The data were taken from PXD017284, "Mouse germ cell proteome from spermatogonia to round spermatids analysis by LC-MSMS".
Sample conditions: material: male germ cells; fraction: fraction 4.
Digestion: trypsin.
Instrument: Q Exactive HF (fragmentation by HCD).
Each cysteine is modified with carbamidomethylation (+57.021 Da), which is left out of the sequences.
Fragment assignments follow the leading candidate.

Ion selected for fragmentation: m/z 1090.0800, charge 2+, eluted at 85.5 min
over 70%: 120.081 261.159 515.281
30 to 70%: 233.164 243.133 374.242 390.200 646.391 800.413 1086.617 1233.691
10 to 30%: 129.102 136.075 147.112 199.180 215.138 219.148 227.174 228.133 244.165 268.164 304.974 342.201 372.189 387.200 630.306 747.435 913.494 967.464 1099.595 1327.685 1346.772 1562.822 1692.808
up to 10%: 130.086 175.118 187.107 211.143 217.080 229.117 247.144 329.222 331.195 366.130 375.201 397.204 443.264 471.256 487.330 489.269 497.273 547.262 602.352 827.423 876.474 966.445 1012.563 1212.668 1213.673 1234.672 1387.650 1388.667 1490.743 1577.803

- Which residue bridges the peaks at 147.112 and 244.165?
  A residue mass of 97.053, that of proline (P), matches the observed gap of 97.053.

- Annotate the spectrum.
  m/z 515.28: y5
m/z 120.08: imm. F
m/z 261.16: b2
m/z 233.16: a2
m/z 800.41: y8
m/z 374.24: b3
m/z 244.17: y2
m/z 913.49: y9
m/z 1099.60: y11
m/z 630.31: y6
m/z 136.08: imm. Y
m/z 227.17: internal-IL
m/z 147.11: y1
m/z 129.10: y1-H2O
m/z 199.18: internal-IL-CO
m/z 342.20: internal-LLD
m/z 1577.80: y15
m/z 130.09: y1-NH3
m/z 229.12: internal-LD
m/z 497.27: y5-H2O
m/z 1213.67: y12 M+1
m/z 1012.56: y10
m/z 602.35: b5
m/z 1212.67: y12
m/z 487.33: b4
m/z 366.13: internal-DSY
m/z 187.11: internal-SV
m/z 331.20: y3

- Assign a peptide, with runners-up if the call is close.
  FILLDSYDLSVLGIDPSSPK
P(correct): 0.99
Lower-ranked matches: n/a

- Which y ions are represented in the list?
  y1, y2, y3, y5, y6, y8, y9, y10, y11, y12 and y15.

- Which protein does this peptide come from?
  Manganese-dependent ADP-ribose/CDP-alcohol diphosphatase (Adprm, Q99KS6), residues 160 to 179.

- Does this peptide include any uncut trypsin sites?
  No site was missed.

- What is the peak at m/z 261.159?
  m/z 261.159 represents b2, namely the first 2 residues (FI), charge 1+.